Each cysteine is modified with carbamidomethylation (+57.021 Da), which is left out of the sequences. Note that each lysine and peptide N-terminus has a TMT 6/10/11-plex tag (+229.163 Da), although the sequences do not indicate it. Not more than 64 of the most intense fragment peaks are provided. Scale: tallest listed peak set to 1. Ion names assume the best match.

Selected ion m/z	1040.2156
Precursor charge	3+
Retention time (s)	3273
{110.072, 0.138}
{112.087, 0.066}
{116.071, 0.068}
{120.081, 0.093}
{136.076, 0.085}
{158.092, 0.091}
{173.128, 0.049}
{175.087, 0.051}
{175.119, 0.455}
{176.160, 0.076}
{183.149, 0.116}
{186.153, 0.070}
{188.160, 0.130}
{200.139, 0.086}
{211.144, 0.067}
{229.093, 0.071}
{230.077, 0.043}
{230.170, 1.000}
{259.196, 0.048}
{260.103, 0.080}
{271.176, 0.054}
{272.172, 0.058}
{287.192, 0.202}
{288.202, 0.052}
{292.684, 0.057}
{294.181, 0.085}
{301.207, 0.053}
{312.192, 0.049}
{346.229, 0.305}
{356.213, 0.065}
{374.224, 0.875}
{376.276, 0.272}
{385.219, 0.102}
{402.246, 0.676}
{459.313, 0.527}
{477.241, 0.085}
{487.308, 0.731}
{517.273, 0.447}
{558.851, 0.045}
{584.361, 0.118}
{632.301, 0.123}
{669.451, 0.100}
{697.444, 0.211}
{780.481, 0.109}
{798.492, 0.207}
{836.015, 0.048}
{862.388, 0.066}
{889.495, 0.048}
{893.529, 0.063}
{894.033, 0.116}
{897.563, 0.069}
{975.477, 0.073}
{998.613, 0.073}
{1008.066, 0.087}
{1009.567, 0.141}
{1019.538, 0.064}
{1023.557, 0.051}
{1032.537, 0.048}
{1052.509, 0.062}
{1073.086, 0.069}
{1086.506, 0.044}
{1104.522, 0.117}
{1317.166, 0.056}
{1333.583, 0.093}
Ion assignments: 175.12 y(1) +R | 288.20 y(2) +I | 402.25 y(3) +N | 517.27 y(4) +D | 632.30 y(5) +D | 862.39 y(7) +TE | 975.48 y(8) +I | 1104.52 y(9) +E | 1333.58 y(11) +ND | 287.19 b(1) +G | 374.22 b(2) +S | 487.31 b(3) +L | 584.36 b(4) +P | 697.44 b(5) +I | 798.49 b(6) +T | 897.56 b(7) +V | 998.61 b(8) +T | 836.02 b(11)^2 +W[+15.9949]LK | 893.53 b(12)^2 +D | 1008.07 b(14)^2 +ND | 158.09 y(1)-NH3 | 271.18 y(2)-NH3 | 385.22 y(3)-NH3 | 1086.51 y(9)-H2O | 1052.51 y(15)-NH3^2 | 356.21 b(2)-H2O | 780.48 b(6)-H2O | 259.20 a(1) | 346.23 a(2) | 459.31 a(3) | 669.45 a(5) | 183.15 int LP-CO | 211.14 int LP | 230.08 int DN | 294.18 int PIT-H2O | 312.19 int PIT | 112.09 R-NH3 immonium | 230.17 whole tag | 894.03 b(12)^2 13C
Match: GSLPITVTW[+15.9949]LKDNDEITEDDNIR (75%); anything else (25%)

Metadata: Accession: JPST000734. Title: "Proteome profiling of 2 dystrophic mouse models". The sample was obtained from Mus musculus. The sample: strain: C57BL/6 background; material: tibialis anterior muscle; health: mixed: healthy and Duchenne muscular dystrophy models; time: 16 weeks of age; multiplexed genotypes: wild type, mdx, mdx52 (3 mice each); fraction: IEF fraction 20. Protease for the digest: trypsin. Which instrument and fragmentation? Q Exactive and HCD.